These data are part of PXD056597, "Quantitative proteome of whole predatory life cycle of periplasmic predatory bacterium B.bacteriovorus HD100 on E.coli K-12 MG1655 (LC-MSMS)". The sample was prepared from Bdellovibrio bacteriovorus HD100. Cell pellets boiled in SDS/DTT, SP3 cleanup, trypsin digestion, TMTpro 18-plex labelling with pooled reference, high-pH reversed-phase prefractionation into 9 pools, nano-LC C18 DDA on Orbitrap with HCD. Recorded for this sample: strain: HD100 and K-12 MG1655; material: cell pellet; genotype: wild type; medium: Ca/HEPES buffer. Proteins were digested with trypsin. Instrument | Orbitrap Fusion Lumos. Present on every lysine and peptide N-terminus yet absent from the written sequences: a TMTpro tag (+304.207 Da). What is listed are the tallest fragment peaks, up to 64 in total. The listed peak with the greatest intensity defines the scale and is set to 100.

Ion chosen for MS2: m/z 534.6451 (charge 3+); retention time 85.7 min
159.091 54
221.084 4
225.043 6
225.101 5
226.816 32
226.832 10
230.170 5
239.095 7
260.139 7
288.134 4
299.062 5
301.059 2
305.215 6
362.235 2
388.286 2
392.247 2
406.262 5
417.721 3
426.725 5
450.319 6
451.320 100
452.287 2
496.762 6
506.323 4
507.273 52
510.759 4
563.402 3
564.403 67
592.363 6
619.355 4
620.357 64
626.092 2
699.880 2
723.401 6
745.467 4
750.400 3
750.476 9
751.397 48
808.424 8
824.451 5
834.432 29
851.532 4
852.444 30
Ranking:
1) SDLMTWLK [very strong, 99%]
PTMs: only the fixed ones; Formula: C61[13C]14H122N12[15N]4O19S; Calculated mass: 1600.9144 Da; Intensity explained: 78%; Bonds covered: 7 of 7; Protein: Predicted exonuclease of the beta-lactamase family (Bd2036, Q6MLH4); Residues the ladder does not order: none
Identified fragments: 451.32 (y1); 564.40 (y2); 620.36 (b3); 159.09 (immonium W); 507.27 (b2); 751.40 (b4); 852.44 (b5); 834.43 (b5-H2O); 750.48 (y3); 260.14 (int(TW-CO)); 723.40 (a4); 305.22 (tag ion); 592.36 (a3); 824.45 (a5); 851.53 (y4); 288.13 (int(TW)); 392.25 (b1)